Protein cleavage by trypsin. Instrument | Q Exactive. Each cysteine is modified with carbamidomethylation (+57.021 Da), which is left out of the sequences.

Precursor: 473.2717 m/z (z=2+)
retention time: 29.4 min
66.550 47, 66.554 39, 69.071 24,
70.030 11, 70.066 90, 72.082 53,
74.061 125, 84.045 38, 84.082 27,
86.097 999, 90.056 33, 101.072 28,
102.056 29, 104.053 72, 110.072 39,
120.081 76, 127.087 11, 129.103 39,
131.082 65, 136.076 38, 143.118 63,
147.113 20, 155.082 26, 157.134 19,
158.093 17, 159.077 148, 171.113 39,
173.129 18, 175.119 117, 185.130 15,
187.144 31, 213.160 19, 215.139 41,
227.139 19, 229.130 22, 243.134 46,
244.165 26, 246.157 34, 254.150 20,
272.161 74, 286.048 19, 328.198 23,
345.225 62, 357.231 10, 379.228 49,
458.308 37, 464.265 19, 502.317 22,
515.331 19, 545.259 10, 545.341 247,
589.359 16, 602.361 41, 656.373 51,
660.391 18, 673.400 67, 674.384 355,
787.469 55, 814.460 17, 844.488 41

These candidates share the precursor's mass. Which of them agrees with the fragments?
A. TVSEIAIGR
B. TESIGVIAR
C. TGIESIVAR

(C)

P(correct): 99%
Peak assignments: 72.082 Imm-V, 74.061 a1, 84.045 Imm-E-H2O, 86.097 Imm-L/I, 102.056 Imm-E, 131.082 a2, 143.118 internal GI-CO, 158.093 y1-NH3, 159.077 b2, 171.113 internal GI, 175.119 y1, 213.160 internal IV, 215.139 internal IE-CO, 229.130 y2-NH3, 243.134 internal IE, 244.165 a3, 246.157 y2, 254.150 b3-H2O, 272.161 b3, 328.198 y3-NH3, 345.225 y3, 458.308 y4, 464.265 parent-H2O^2, 545.341 y5, 656.373 y6-H2O, 674.384 y6, 787.469 y7, 844.488 y8